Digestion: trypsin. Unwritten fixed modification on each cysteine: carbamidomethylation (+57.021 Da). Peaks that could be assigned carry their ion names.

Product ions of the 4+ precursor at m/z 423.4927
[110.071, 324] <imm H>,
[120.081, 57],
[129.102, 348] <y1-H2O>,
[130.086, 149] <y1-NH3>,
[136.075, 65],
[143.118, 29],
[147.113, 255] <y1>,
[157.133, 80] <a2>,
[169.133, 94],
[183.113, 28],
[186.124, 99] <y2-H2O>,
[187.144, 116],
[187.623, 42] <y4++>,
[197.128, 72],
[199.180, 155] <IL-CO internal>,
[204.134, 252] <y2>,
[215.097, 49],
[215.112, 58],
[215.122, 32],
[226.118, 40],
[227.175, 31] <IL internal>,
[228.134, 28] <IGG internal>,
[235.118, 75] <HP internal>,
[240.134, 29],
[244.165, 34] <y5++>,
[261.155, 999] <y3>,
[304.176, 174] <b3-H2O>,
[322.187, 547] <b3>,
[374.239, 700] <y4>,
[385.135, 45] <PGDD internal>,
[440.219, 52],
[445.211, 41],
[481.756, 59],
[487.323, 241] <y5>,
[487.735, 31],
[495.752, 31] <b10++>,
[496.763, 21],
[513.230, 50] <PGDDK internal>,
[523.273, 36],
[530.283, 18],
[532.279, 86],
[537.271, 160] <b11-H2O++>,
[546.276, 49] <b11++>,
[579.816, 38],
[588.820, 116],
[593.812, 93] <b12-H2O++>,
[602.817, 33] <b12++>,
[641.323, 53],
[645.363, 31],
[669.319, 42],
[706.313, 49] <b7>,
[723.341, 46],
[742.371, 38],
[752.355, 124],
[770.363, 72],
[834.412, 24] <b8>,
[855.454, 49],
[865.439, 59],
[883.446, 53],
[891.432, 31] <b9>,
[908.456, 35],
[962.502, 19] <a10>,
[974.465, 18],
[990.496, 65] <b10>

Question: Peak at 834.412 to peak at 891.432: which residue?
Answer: Measured gap 57.020 versus residue mass 57.021: a match to glycine (G).

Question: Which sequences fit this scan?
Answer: ALHPGDDKGVTILIGGK, firm, 99%

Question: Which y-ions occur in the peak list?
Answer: y1, y2, y3, y4 and y5.

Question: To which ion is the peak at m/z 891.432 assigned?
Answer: Peak at m/z 891.432, assigned b9: the first 9 residues (ALHPGDDKG), charge 1+.

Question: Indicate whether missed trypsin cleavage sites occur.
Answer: 1 skipped, after K8.

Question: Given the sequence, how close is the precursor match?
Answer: The calculated m/z comes out at 423.4926, for an error of +0.2 ppm.